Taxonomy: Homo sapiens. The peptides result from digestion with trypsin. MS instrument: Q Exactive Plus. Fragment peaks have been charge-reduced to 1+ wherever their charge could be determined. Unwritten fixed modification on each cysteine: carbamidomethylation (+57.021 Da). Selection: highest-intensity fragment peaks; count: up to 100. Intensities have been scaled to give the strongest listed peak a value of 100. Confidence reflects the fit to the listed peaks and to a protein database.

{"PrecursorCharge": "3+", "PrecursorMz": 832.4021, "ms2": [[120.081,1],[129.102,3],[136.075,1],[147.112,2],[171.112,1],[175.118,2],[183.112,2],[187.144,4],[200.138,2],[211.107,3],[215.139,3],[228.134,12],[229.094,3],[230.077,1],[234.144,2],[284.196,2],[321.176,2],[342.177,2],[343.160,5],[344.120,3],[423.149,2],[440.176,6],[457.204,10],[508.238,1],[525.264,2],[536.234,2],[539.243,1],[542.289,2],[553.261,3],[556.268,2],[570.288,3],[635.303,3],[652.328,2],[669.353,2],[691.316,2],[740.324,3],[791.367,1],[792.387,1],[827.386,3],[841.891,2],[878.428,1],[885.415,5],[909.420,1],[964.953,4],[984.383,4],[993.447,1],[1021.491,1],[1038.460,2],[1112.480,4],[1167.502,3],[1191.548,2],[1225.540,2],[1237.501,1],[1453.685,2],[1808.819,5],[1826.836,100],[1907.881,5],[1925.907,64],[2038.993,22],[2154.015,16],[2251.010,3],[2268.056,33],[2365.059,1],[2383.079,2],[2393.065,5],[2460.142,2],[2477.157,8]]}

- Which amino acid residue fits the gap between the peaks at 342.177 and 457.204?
  Gap: 115.027 | Match: aspartate (D) | Residue mass: 115.027

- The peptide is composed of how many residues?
  A total of 23 residues.

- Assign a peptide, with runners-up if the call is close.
  LNNDLVGSTENLLKEDSCTASSK (0.99)

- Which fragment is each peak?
  147.112 = y1, 234.144 = y2, 321.176 = y3, 740.324 = y7, 984.383 = y9, 1112.480 = y10, 791.367 = y14^2, 841.891 = y15^2, 885.415 = y16^2, 1826.836 = y17, 1925.907 = y18, 2038.993 = y19, 2154.015 = y20, 2268.056 = y21, 1191.548 = y22^2, 228.134 = b2, 342.177 = b3, 457.204 = b4, 570.288 = b5, 669.353 = b6, 878.428 = b16^2, 129.102 = y1-H2O, 1808.819 = y17-H2O, 1907.881 = y18-H2O, 2251.010 = y21-NH3, 2365.059 = y22-NH3, 211.107 = b2-NH3, 440.176 = b4-NH3, 553.261 = b5-NH3, 652.328 = b6-NH3, 993.447 = b18-NH3^2, 200.138 = a2, 542.289 = a5, 229.094 = internal NN, 230.077 = internal ND, 343.160 = internal NDL, 344.120 = internal NND

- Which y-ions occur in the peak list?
  y1, y2, y3, y7, y9, y10, y14, y15, y16, y17, y18, y19, y20, y21 and y22.

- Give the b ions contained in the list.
  b2, b3, b4, b5, b6 and b16.